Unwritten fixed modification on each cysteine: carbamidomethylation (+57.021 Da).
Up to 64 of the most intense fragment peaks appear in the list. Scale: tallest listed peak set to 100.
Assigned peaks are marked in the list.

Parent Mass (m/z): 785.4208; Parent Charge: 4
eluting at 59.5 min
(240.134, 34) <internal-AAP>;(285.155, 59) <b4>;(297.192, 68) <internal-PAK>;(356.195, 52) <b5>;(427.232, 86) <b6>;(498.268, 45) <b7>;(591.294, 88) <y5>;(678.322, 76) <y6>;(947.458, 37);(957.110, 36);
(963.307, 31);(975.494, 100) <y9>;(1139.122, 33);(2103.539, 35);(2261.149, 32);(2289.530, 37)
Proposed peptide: AAAAAAAPAKPAATLPPHQVLNMPSLSPTMSR
Confidence: 60%
Observed mass: 3137.654 Da

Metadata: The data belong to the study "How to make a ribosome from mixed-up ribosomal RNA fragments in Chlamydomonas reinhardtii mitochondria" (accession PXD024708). Species of origin: Chlamydomonas reinhardtii. The protease used was trypsin. Mass spectrometer used: Q Exactive.